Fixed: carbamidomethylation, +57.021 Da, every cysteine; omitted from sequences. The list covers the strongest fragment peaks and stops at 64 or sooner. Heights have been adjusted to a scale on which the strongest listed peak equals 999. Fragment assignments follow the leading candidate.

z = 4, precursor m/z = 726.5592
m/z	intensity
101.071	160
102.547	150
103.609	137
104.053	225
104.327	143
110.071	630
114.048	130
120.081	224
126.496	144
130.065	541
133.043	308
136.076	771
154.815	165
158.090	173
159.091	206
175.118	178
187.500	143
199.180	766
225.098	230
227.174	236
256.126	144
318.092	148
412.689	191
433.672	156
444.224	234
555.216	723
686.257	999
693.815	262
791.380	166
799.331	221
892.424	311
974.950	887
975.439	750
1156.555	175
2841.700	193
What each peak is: 791.38 y6; 892.42 y7 +T; 1156.56 y9 +TY; 225.10 b2 +SH; 555.22 b5 +SDQ; 686.26 b6 +M; 799.33 b7 +L; 101.07 immonium Q; 104.05 immonium M; 110.07 immonium H; 120.08 immonium F; 133.04 immonium C(cam); 136.08 immonium Y; 159.09 immonium W
Proposed sequence: SHSDQMLTCNSDGQWTYTTFCVHK
Conf.: 0.90
Elemental formula: C122H179N35O42S3; Bonds covered: 7 of 23; Observed mass: 2902.208 Da; Order not fixed by the main ion series: S1-H2, S3-Q5, T8-W15, T16-Y17, T19-K24

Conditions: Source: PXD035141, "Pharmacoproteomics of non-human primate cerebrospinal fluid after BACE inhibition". The sample material stems from Macaca mulatta. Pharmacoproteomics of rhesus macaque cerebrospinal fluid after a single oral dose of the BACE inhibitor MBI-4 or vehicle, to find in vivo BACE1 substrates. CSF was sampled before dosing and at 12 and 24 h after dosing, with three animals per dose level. Proteins were digested with trypsin. MS/MS on Q Exactive, fragmentation by HCD.